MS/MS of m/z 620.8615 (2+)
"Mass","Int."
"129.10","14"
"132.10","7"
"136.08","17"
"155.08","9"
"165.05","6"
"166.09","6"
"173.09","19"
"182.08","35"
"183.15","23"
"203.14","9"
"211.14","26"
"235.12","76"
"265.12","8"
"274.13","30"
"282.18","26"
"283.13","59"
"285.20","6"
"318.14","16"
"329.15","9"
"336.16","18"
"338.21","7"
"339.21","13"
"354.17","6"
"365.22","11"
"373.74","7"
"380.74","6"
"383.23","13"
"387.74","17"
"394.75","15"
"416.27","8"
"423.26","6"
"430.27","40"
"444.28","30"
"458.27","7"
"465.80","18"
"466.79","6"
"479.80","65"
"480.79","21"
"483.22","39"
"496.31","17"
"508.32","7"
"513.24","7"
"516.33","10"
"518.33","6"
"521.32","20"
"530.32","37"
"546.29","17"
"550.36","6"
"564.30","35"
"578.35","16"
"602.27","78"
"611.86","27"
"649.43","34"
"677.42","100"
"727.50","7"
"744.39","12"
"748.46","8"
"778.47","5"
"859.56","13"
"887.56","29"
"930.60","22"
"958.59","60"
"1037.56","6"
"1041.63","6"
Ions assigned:
m/z 136.08: immonium Y
m/z 155.08: int. AT-H2O
m/z 173.09: int. AT
m/z 182.08: y1
m/z 183.15: int. PL-CO
m/z 211.14: int. PL
m/z 265.12: y2-H2O
m/z 282.18: int. PLA
m/z 283.13: y2
m/z 285.20: b2
m/z 336.16: y3-H2O
m/z 339.21: b6 2+
m/z 354.17: y3
m/z 383.23: int. PLAT
m/z 387.74: b7 2+
m/z 444.28: b8 2+
m/z 479.80: b9 2+
m/z 521.32: b10-H2O 2+
m/z 530.32: b10 2+
m/z 546.29: y5-H2O
m/z 550.36: a5
m/z 564.30: y5
m/z 578.35: b5
m/z 611.86: prec-H2O 2+
m/z 649.43: a6
m/z 677.42: b6
m/z 859.56: a8
m/z 887.56: b8
m/z 930.60: a9
m/z 958.59: b9
m/z 1041.63: b10-H2O
Assignment: RKHGVVPLATY
Certainty: 99%
Could also be: -
Modified residues: none; Precursor error: -0.3 ppm; Matched intensity: 61%; Backbone bonds with an ion: 7 of 10; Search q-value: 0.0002; Protein match: Large ribosomal subunit protein eL21 (RPL21, P46778); Residues: 20-30; Order taken from the database: R1-K2, H3-V5

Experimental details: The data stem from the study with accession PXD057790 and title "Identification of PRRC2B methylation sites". Source organism: Homo sapiens. Conditions of this sample: strain: HEK 293T; extract: chymotrypsin digest. Digestion enzyme: chymotrypsin. Acquired on Q Exactive with HCD.